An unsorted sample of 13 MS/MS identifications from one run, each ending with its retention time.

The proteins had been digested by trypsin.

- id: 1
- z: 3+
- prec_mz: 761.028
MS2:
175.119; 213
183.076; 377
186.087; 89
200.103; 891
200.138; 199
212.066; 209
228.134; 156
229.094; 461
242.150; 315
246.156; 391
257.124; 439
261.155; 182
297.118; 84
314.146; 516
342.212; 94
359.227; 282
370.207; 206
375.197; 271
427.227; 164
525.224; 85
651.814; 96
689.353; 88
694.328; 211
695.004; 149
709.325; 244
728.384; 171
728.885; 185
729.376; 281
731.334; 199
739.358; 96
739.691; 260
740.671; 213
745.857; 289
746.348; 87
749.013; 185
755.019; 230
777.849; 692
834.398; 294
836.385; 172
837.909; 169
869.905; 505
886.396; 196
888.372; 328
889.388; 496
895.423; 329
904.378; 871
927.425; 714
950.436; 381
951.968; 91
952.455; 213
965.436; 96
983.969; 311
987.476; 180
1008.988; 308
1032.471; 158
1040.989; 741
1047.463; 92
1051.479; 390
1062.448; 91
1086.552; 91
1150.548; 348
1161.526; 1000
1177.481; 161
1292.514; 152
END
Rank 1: EANLDAIHDTVHEM(ox)AKDEAR (0.90)
Annotation: 175.119 [y1]; 246.156 [y2]; 375.197 [y3]; 689.353 [y6]; 836.385 [y7]; 965.436 [y8]; 651.814 [y11^2+]; 709.325 [y12^2+]; 777.849 [y13^2+]; 834.398 [y14^2+]; 869.905 [y15^2+]; 927.425 [y16^2+]; 983.969 [y17^2+]; 1040.989 [y18^2+]; 694.328 [y18^3+]; 745.857 [y13-64^2+]; 837.909 [y15-64^2+]; 895.423 [y16-64^2+]; 951.968 [y17-64^2+]; 1008.988 [y18-64^2+]; 1032.471 [y18-17^2+]; 183.076 [b2-18]; 297.118 [b3-18]; 525.224 [b5-18]; 739.691 [precursor-64^3+]; 755.019 [precursor-18^3+]
Elution time: 34.8 minutes

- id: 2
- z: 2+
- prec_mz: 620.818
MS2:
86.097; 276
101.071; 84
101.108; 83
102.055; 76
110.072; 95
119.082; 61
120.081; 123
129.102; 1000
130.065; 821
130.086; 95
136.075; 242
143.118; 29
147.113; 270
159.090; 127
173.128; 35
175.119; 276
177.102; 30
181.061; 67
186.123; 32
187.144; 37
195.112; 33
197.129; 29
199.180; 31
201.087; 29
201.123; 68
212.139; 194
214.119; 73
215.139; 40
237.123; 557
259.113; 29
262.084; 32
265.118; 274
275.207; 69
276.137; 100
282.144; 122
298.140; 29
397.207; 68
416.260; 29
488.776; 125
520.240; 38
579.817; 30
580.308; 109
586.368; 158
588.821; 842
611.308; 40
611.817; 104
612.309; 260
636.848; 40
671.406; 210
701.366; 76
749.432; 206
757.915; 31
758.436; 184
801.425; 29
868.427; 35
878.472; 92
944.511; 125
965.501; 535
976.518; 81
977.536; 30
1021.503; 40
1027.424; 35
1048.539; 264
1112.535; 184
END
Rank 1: KM(ox)SEYGLQLR (0.90)
Annotation: 175.119 [y1]; 416.260 [y3]; 586.368 [y5]; 749.432 [y6]; 878.472 [y7]; 965.501 [y8]; 1112.535 [y9]; 276.137 [b2]; 1048.539 [y9-64]; 212.139 [b2-64]; 259.113 [b2-17]; 101.108 [a1]; 588.821 [precursor-64^2+]; 611.817 [precursor-18^2+]; 612.309 [precursor-17^2+]; 86.097 [imm. L/I]; 101.071 [imm. Q]; 102.055 [imm. E]; 136.075 [imm. Y]
Elution time: 40.1 minutes

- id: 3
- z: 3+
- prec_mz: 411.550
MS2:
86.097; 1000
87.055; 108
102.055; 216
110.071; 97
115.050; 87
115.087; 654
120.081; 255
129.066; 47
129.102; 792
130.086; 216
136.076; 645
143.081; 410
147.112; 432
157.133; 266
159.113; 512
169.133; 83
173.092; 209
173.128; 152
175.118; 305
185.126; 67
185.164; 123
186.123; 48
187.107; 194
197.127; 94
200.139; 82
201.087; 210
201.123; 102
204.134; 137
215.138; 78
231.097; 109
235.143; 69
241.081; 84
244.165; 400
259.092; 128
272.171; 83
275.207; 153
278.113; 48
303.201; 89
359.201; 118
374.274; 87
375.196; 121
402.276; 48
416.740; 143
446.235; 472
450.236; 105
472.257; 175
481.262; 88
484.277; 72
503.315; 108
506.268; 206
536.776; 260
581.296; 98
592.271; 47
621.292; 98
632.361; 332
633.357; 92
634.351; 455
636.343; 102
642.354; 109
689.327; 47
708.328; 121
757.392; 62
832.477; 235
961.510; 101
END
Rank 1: AAEESIEEVKK (0.99)
Annotation: 147.112 [y1]; 275.207 [y2]; 374.274 [y3]; 503.315 [y4]; 632.361 [y5]; 832.477 [y7]; 416.740 [y7^2+]; 961.510 [y8]; 481.262 [y8^2+]; 581.296 [y10^2+]; 143.081 [b2]; 129.102 [y1-18]; 130.086 [y1-17]; 472.257 [y8-18^2+]; 536.776 [y9-18^2+]; 115.087 [a2]; 86.097 [imm. L/I]; 102.055 [imm. E]
Elution time: 22.2 minutes

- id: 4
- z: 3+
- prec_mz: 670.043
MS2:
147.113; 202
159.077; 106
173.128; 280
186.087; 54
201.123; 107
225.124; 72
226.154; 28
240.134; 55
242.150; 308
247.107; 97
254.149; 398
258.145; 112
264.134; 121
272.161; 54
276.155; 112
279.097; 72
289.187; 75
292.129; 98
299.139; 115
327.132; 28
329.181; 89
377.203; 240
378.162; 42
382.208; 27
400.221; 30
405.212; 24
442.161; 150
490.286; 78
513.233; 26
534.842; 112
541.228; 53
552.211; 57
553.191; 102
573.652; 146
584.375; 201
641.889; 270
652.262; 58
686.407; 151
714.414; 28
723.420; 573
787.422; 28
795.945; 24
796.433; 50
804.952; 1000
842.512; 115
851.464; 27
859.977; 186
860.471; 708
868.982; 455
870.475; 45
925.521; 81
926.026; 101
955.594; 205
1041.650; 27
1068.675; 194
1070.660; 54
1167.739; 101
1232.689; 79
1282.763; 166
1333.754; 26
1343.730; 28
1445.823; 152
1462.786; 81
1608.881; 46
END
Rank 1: ASIQYYDVIIRPVITEK (0.99)
Annotation: 147.113 [y1]; 276.155 [y2]; 377.203 [y3]; 490.286 [y4]; 686.407 [y6]; 842.512 [y7]; 955.594 [y8]; 1068.675 [y9]; 534.842 [y9^2+]; 1167.739 [y10]; 584.375 [y10^2+]; 1282.763 [y11]; 641.889 [y11^2+]; 1445.823 [y12]; 723.420 [y12^2+]; 1608.881 [y13]; 804.952 [y13^2+]; 868.982 [y14^2+]; 925.521 [y15^2+]; 159.077 [b2]; 272.161 [b3]; 400.221 [b4]; 258.145 [y2-18]; 714.414 [y12-18^2+]; 795.945 [y13-18^2+]; 796.433 [y13-17^2+]; 859.977 [y14-18^2+]; 860.471 [y14-17^2+]; 254.149 [b3-18]; 382.208 [b4-18]; 173.128 [internal SI-28]; 201.123 [internal SI]; 242.150 [internal IQ]; 264.134 [internal QY-28]; 279.097 [internal YD]; 292.129 [internal QY]; 299.139 [internal YY-28]; 327.132 [internal YY]; 329.181 [internal SIQ]; 378.162 [internal YDV]; 405.212 [internal IQY]; 442.161 [internal YYD]; 541.228 [internal YYDV]; 926.026 [y15^2+ M+1]
Elution time: 99.3 minutes

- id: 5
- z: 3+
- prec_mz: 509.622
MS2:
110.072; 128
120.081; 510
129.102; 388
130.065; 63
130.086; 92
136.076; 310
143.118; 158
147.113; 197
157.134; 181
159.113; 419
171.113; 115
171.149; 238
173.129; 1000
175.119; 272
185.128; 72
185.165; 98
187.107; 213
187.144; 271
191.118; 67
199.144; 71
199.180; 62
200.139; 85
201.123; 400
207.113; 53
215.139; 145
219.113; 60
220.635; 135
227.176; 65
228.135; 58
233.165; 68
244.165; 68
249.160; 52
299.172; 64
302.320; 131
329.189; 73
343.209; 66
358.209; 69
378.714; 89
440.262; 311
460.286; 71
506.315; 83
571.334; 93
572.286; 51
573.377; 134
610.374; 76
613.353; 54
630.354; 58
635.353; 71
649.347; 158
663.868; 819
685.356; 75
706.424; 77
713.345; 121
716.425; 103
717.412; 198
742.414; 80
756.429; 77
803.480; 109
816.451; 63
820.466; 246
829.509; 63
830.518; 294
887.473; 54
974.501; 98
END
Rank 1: SLGQFRLDGIPPAR (0.99)
Annotation: 175.119 [y1]; 343.209 [y3]; 440.262 [y4]; 220.635 [y4^2+]; 571.334 [y10^2+]; 635.353 [y11^2+]; 663.868 [y12^2+]; 201.123 [b2]; 974.501 [b9]; 820.466 [y8-18]; 173.129 [a2]; 299.172 [internal LGQ]; 120.081 [imm. F]
Elution time: 82.2 minutes

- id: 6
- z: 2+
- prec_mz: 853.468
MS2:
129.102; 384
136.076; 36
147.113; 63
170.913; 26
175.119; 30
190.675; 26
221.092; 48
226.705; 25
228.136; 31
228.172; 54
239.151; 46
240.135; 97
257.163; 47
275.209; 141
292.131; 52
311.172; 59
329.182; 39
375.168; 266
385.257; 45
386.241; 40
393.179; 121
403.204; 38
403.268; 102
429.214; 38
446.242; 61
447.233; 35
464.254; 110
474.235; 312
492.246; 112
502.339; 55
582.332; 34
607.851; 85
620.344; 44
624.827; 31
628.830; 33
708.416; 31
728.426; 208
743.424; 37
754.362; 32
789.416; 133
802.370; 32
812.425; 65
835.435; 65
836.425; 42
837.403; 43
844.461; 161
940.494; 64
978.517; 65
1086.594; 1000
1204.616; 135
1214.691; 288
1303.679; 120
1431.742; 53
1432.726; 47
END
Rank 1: YGATVKPFNPEVQKK (0.99)
Annotation: 147.113 [y1]; 275.209 [y2]; 403.268 [y3]; 502.339 [y4]; 728.426 [y6]; 1086.594 [y9]; 1214.691 [y10]; 607.851 [y10^2+]; 743.424 [y13^2+]; 221.092 [b2]; 292.131 [b3]; 393.179 [b4]; 492.246 [b5]; 620.344 [b6]; 978.517 [b9]; 1204.616 [b11]; 1303.679 [b12]; 1431.742 [b13]; 129.102 [y1-18]; 385.257 [y3-18]; 386.241 [y3-17]; 375.168 [b4-18]; 474.235 [b5-18]; 464.254 [a5]; 844.461 [precursor-18^2+]; 228.136 [internal VQ]; 228.172 [internal VK]; 257.163 [internal QK]; 329.182 [internal GATV]; 136.076 [imm. Y]
Elution time: 35.8 minutes

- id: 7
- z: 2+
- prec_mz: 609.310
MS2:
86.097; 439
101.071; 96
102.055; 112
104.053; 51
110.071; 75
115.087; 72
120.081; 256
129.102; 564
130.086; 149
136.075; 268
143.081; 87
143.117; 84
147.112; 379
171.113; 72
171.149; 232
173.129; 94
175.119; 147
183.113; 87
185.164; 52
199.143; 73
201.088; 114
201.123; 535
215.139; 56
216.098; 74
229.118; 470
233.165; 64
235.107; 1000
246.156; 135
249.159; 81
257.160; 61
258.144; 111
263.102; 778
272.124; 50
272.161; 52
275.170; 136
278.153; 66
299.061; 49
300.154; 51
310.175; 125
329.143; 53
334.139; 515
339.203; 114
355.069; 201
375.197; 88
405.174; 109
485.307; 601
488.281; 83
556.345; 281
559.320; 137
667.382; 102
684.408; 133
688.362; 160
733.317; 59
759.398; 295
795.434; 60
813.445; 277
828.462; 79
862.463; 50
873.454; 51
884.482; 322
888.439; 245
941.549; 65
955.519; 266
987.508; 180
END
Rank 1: DFAAEQAPIQK (0.99)
Annotation: 147.112 [y1]; 275.170 [y2]; 485.307 [y4]; 556.345 [y5]; 684.408 [y6]; 813.445 [y7]; 884.482 [y8]; 955.519 [y9]; 263.102 [b2]; 334.139 [b3]; 405.174 [b4]; 733.317 [b7]; 129.102 [y1-18]; 130.086 [y1-17]; 257.160 [y2-18]; 258.144 [y2-17]; 667.382 [y6-17]; 795.434 [y7-18]; 235.107 [a2]; 115.087 [internal AA-28]; 143.081 [internal AA]; 201.088 [internal AE]; 272.124 [internal AAE]; 329.143 [internal AEQ]; 339.203 [internal PIQ]; 86.097 [imm. L/I]; 101.071 [imm. Q]; 102.055 [imm. E]; 120.081 [imm. F]
Elution time: 52.3 minutes

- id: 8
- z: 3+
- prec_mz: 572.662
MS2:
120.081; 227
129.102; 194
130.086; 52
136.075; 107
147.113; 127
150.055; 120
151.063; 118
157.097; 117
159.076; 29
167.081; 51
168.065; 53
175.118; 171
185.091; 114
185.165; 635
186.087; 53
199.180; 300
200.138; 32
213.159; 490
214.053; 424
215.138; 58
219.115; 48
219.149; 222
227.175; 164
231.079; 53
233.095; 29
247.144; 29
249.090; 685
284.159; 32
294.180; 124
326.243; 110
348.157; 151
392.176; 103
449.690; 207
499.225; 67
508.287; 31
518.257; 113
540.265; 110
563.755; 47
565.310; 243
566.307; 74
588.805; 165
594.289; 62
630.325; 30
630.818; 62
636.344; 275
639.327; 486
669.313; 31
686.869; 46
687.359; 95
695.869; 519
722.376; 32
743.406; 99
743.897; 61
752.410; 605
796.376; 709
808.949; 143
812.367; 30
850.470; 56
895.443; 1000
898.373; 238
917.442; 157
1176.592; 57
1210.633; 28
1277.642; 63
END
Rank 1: VLILTGGPDKKGNEFK (0.99)
Annotation: 147.113 [y1]; 294.180 [y2]; 594.289 [y5]; 722.376 [y6]; 850.470 [y7]; 1176.592 [y11]; 588.805 [y11^2+]; 1277.642 [y12]; 639.327 [y12^2+]; 695.869 [y13^2+]; 752.410 [y14^2+]; 808.949 [y15^2+]; 213.159 [b2]; 326.243 [b3]; 129.102 [y1-18]; 130.086 [y1-17]; 630.325 [y12-18^2+]; 630.818 [y12-17^2+]; 686.869 [y13-18^2+]; 687.359 [y13-17^2+]; 743.406 [y14-18^2+]; 743.897 [y14-17^2+]; 185.165 [a2]; 120.081 [imm. F]
Probably co-isolated: TM(ox)VC(cam)AGGYIR (2+), giving 175.118 [y1]; 249.090 [b2]; 348.157 [b3]; 508.287 [y4]; 565.310 [y5]; 636.344 [y6]; 796.376 [y7]; 895.443 [y8]
Elution time: 47.7 minutes

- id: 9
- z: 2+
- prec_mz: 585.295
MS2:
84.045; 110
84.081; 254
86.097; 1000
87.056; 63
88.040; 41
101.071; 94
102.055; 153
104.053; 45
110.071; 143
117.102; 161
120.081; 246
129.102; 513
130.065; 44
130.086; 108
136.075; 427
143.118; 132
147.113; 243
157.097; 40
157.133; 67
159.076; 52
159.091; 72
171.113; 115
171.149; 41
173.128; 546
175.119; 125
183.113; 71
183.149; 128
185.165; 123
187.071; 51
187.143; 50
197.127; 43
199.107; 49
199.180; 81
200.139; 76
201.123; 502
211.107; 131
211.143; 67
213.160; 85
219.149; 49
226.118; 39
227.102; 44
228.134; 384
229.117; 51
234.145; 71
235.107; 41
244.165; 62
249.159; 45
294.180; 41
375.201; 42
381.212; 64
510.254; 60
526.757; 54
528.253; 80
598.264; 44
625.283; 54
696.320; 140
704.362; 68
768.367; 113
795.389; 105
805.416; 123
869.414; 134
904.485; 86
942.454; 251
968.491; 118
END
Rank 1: VQFVADEFSK (0.99)
Annotation: 147.113 [y1]; 234.145 [y2]; 381.212 [y3]; 510.254 [y4]; 625.283 [y5]; 696.320 [y6]; 795.389 [y7]; 942.454 [y8]; 228.134 [b2]; 375.201 [b3]; 129.102 [y1-18]; 130.086 [y1-17]; 526.757 [y9-18^2+]; 211.107 [b2-17]; 200.139 [a2]; 84.045 [imm. E-18]; 84.081 [imm. K-17]; 88.040 [imm. D]; 101.071 [imm. Q]; 102.055 [imm. E]; 120.081 [imm. F]
Elution time: 71.9 minutes

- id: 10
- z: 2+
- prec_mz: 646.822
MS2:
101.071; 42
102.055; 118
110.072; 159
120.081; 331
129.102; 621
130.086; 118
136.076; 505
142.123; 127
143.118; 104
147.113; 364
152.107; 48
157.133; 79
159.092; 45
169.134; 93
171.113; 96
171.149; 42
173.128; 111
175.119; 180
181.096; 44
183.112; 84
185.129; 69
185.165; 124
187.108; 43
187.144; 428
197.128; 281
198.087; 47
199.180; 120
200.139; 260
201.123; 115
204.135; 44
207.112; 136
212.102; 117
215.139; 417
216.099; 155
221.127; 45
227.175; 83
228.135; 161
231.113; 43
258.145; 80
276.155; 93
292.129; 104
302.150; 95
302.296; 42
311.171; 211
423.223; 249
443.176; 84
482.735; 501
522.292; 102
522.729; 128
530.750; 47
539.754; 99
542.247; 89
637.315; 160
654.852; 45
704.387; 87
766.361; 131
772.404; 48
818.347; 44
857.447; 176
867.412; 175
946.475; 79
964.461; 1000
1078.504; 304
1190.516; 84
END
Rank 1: LTNPTEDVFEK (0.99)
Annotation: 147.113 [y1]; 276.155 [y2]; 423.223 [y3]; 522.292 [y4]; 637.315 [y5]; 766.361 [y6]; 867.412 [y7]; 964.461 [y8]; 482.735 [y8^2+]; 1078.504 [y9]; 539.754 [y9^2+]; 215.139 [b2]; 129.102 [y1-18]; 130.086 [y1-17]; 258.145 [y2-18]; 530.750 [y9-18^2+]; 197.128 [b2-18]; 311.171 [b3-18]; 187.144 [a2]; 198.087 [internal TN-18]; 212.102 [internal NP]; 216.099 [internal TN]; 443.176 [internal PTED]; 542.247 [internal PTEDV]; 102.055 [imm. E]; 120.081 [imm. F]
Elution time: 66.1 minutes

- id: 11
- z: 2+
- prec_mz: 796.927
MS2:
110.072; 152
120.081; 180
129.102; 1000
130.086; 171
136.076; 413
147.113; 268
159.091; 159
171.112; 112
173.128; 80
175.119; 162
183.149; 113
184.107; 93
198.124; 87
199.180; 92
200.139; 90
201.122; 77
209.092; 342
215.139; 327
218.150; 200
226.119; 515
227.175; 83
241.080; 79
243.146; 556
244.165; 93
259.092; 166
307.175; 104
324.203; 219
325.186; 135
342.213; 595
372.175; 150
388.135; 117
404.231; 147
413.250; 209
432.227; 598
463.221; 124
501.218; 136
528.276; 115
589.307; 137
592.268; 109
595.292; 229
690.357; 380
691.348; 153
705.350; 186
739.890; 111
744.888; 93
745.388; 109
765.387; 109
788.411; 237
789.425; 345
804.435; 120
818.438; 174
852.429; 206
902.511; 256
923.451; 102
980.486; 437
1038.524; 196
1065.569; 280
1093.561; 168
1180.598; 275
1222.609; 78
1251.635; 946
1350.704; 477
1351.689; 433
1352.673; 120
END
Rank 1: NKVADYIVTGQWAK (0.99)
Annotation: 147.113 [y1]; 218.150 [y2]; 404.231 [y3]; 589.307 [y5]; 690.357 [y6]; 789.425 [y7]; 902.511 [y8]; 1065.569 [y9]; 1180.598 [y10]; 1251.635 [y11]; 1350.704 [y12]; 243.146 [b2]; 342.213 [b3]; 413.250 [b4]; 528.276 [b5]; 691.348 [b6]; 804.435 [b7]; 129.102 [y1-18]; 130.086 [y1-17]; 200.139 [y2-18]; 201.122 [y2-17]; 226.119 [b2-17]; 324.203 [b3-18]; 325.186 [b3-17]; 788.411 [precursor-17^2+]; 171.112 [internal VA]; 463.221 [internal ADYI]; 136.076 [imm. Y]; 159.091 [imm. W]
Probably co-isolated: IEEELGASAVYPGMK (2+), giving 372.175 [b3]; 432.227 [y4]; 501.218 [b4]; 595.292 [y5]; 852.429 [y8]; 980.486 [y10]; 1222.609 [y12]
Elution time: 78.5 minutes

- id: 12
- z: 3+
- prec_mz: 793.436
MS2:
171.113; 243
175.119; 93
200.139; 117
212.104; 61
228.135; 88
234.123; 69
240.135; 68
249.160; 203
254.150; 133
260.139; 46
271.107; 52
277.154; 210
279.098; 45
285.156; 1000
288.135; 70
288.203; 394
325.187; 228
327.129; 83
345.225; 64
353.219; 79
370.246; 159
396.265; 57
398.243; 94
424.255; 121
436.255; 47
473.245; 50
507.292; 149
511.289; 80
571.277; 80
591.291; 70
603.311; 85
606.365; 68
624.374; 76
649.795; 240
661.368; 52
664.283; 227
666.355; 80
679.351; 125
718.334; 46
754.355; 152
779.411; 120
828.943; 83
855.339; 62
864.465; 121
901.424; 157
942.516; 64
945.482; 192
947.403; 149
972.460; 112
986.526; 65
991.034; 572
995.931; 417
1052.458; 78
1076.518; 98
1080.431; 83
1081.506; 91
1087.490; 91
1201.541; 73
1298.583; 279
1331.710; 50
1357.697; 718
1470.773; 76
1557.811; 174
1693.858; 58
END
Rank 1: GINLPGVAVSLPALTEKDEADLR (0.99)
Annotation: 175.119 [y1]; 288.203 [y2]; 603.311 [y5]; 718.334 [y6]; 1076.518 [y9]; 1357.697 [y12]; 679.351 [y12^2+]; 1470.773 [y13]; 1557.811 [y14]; 779.411 [y14^2+]; 828.943 [y15^2+]; 864.465 [y16^2+]; 942.516 [y18^2+]; 991.034 [y19^2+]; 171.113 [b2]; 285.156 [b3]; 398.243 [b4]; 370.246 [a4]; 200.139 [internal IN-28]; 228.135 [internal IN]; 254.150 [internal PGV]; 325.187 [internal NLP]; 424.255 [internal PGVAV]; 511.289 [internal PGVAVS]
Elution time: 106.2 minutes

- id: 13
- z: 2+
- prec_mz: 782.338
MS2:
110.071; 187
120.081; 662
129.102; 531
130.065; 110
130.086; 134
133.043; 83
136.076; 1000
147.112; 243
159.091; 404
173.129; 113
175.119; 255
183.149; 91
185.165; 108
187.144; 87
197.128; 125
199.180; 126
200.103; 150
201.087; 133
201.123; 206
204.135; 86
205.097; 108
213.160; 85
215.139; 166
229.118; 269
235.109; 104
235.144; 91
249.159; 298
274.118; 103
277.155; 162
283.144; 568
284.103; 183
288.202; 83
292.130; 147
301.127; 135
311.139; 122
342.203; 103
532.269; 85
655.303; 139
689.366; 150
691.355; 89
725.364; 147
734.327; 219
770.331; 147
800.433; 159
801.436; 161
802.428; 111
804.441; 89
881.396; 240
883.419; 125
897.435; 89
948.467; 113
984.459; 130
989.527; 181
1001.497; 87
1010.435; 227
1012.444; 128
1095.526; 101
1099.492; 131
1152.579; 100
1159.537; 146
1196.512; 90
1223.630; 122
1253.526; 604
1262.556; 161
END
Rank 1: YFGGEEFSDDEIR (0.99)
Annotation: 175.119 [y1]; 288.202 [y2]; 532.269 [y4]; 734.327 [y6]; 881.396 [y7]; 1010.435 [y8]; 1196.512 [y10]; 1253.526 [y11]; 311.139 [b2]; 283.144 [a2]; 120.081 [imm. F]; 136.076 [imm. Y]
Elution time: 81.2 minutes